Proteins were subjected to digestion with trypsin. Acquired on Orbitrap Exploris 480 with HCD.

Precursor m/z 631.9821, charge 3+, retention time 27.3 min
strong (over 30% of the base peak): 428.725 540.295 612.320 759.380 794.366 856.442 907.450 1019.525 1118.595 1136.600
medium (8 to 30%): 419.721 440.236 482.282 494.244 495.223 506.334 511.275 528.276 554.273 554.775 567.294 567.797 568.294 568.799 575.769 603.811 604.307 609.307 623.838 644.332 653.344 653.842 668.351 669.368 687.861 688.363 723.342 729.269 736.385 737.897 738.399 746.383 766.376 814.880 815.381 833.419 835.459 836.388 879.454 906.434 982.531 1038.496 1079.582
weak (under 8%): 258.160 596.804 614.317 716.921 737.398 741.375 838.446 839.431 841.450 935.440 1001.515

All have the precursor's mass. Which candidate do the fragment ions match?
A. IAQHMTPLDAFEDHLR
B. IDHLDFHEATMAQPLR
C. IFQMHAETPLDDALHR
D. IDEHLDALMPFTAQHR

D, that is, IDEHLDALMPFTAQHR. Matched fragment ions of the b and y series: 1 for A, 1 for B, 1 for C and 13 for D.

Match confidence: 0.99
Peak assignments:
  419.721 y7-H2O++
  428.725 y7++
  440.236 y3
  494.244 y8++
  495.223 b4
  511.275 y4
  612.320 y5
  723.342 b6
  741.375 y6-H2O
  759.380 y6
  766.376 a7
  794.366 b7
  833.419 y14++
  838.446 y7-H2O
  856.442 y7
  879.454 a8
  907.450 b8
  1038.496 b9
Another precursor seems to contribute: KGPFVDDFLVK (2+, m/z 632.85): y4 506.334, y6 736.385, y7 835.459, b8 906.434, y8 982.531, b9 1019.525, y9 1079.582, b10 1118.595, y10 1136.600